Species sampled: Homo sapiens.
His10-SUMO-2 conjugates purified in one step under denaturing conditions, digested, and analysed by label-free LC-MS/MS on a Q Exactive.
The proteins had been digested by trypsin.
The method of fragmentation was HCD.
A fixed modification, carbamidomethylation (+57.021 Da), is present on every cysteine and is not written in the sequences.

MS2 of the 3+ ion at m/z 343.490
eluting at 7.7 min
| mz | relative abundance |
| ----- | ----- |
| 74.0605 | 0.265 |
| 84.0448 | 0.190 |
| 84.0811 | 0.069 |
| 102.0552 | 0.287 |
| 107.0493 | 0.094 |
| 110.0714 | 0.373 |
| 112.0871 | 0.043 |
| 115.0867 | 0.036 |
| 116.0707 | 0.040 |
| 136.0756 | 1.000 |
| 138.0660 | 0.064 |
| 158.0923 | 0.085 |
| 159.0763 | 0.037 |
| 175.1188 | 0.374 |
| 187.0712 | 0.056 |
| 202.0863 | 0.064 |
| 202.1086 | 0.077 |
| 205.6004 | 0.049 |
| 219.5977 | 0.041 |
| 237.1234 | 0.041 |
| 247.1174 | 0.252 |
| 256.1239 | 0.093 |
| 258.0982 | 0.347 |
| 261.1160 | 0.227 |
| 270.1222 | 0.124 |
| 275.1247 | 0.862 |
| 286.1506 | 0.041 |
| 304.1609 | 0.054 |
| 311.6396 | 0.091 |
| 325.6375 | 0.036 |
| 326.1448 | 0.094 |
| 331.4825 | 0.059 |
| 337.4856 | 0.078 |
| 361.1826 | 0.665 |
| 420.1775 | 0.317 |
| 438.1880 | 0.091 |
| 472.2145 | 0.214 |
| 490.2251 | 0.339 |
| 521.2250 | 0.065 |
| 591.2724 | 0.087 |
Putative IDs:
1) HHYTEGER [0.99]
Chemical formula: C43H61N15O15; Monoisotopic mass: 1027.4472 Da; Matched intensity: 81%; Bonds covered: 6 of 7; Measured neutral mass: 1027.448 Da; Residues whose order the peaks leave open: none
Matched peaks:
y1	175.1188
y2	304.1609
y3	361.1826
y4	490.2251
y5	591.2724
b2	275.1247
b2++	138.0660
b3	438.1880
b3++	219.5977
b4++	270.1222
y1-NH3	158.0923
y2-H2O	286.1506
y4-H2O	472.2145
b3-H2O	420.1775
b4-H2O	521.2250
b4-H2O++	261.1160
b5-H2O++	325.6375
parent-H2O+++	337.4856
EG-CO internal	159.0763
EG internal	187.0712
T immonium	74.0605
E-H2O immonium	84.0448
E immonium	102.0552
H immonium	110.0714
R-NH3 immonium	112.0871
Y immonium	136.0756